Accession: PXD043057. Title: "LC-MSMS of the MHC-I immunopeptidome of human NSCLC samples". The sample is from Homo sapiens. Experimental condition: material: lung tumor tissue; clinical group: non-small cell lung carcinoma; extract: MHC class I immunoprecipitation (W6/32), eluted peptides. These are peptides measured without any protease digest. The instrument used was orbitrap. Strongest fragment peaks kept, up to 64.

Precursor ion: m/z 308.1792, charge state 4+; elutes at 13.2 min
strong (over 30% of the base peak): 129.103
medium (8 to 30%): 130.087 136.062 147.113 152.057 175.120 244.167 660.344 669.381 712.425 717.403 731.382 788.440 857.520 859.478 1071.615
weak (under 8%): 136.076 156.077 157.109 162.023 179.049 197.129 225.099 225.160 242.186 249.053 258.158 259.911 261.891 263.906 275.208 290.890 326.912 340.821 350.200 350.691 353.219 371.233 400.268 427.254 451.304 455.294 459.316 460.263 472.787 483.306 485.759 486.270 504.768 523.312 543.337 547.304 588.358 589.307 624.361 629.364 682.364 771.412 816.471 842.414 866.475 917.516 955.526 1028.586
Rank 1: KLEAAEERRK
Confidence: confident, 99%
Competing matches: n/a
Molecular formula: C51H92N18O17; Precursor neutral mass: 1228.688 Da; Residues whose order the peaks leave open: K1-L2
Peak assignments: y1-H2O (129.103), y6 (788.440), y1-NH3 (130.087), y1 (147.113), y7 (859.478), y5 (717.403), y3 (459.316), y4 (588.358), y6-NH3 (771.412), b2 (242.186), y8-H2O²⁺ (485.759), y5-H2O²⁺ (350.200), b3-H2O (353.219), b3 (371.233), y5-NH3²⁺ (350.691), b2-NH3 (225.160)